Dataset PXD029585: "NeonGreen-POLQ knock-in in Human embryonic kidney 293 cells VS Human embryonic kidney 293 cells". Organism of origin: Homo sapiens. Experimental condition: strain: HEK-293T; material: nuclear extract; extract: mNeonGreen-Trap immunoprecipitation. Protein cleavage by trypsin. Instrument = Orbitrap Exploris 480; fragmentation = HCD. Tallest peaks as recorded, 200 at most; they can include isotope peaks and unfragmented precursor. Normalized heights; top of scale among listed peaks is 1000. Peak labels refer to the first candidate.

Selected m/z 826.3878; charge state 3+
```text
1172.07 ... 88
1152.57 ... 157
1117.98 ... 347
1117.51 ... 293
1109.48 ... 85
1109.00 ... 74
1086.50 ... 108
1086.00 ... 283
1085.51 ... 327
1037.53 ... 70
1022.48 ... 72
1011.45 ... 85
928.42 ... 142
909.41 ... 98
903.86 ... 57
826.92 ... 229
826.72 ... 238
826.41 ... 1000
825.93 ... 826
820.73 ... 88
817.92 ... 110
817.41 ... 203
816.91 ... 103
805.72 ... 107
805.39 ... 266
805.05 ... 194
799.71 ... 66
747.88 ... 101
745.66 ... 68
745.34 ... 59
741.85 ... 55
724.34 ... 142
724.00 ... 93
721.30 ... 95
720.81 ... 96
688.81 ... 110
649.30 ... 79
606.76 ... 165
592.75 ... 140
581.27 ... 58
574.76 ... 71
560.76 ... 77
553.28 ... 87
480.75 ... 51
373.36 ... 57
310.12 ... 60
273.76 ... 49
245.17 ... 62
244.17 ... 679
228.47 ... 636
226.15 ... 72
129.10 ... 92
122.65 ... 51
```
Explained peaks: 129.10 is y1-H2O, 226.15 is y2-H2O, 244.17 is y2, 245.17 is y2 isotope, 310.12 is internal-HGD, 553.28 is y5, 606.76 is b10^2, 720.81 is b12^2, 805.05 is precursor-CH4SO^3, 805.39 is precursor-CH4SO^3 isotope, 805.72 is precursor-CH4SO^3 2nd isotope, 820.73 is precursor-NH3^3, 928.42 is b8, 1011.45 is b9-CH4SO, 1022.48 is b17-H2O^2, 1037.53 is y9, 1109.00 is b19-NH3^2, 1117.51 is b19^2, 1152.57 is y10
Putative IDs:
  VANDRDQEM(+15.99)HIDLENKHGDPK [90%]
Modifications: oxidation on M9; Calculated mass: 2476.1401 Da; Intensity explained: 32%; Bonds covered: 6 of 20; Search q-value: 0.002; From protein: Pre-mRNA-splicing factor CWC22 homolog (CWC22, Q9HCG8); Location: 800-820; Protein's organism: Homo sapiens; Neutral mass: 2476.142 Da; Order not shown by the fragments: V1-E8, M9-H10, L13-K16, H17-D19, P20-K21